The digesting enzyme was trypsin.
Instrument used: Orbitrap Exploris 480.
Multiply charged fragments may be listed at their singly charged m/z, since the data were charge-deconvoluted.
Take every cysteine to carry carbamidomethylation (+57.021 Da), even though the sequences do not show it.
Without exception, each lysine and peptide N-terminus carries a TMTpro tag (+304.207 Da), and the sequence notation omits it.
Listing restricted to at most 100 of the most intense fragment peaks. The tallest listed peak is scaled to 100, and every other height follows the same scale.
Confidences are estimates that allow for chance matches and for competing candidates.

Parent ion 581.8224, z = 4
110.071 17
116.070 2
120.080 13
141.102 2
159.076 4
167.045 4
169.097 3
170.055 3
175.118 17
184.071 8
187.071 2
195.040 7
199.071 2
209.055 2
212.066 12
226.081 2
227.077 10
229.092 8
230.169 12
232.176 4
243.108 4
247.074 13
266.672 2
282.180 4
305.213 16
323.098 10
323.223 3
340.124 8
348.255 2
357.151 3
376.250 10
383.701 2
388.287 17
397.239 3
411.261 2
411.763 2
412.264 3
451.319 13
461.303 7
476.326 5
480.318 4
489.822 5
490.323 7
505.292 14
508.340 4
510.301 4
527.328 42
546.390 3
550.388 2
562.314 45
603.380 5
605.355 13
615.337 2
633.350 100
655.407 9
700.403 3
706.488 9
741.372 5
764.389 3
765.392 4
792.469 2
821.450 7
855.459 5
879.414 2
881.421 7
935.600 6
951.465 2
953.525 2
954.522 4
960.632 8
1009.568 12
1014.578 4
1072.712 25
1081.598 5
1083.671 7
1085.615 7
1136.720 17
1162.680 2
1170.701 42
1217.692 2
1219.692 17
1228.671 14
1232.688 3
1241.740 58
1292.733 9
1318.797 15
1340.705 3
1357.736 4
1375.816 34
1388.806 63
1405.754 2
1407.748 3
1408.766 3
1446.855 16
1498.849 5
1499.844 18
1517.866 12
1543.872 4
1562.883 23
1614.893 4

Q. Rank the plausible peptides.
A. AEGAMDAGNMLKPALAR [99%]

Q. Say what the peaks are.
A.
- 175.118: y1
- 243.108: int(AGN)
- 282.180: int(PAL)
- 305.213: tag ion
- 348.255: a1
- 376.250: b1
- 412.264: y4-18
- 480.318: y6^2
- 505.292: b2
- 510.301: y5-17
- 527.328: y5
- 562.314: b3
- 605.355: a4
- 615.337: b4-18
- 633.350: b4
- 764.389: b5
- 879.414: b6
- 1072.712: y7

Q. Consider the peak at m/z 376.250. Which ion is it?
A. What appears at m/z 376.250 is b1, namely the first residue (A), charge 1+.

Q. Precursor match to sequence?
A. That is an error of -1.4 ppm, since the calculated m/z is 581.8232.

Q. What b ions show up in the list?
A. b1, b2, b3, b4, b5 and b6.

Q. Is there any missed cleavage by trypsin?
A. No missed sites.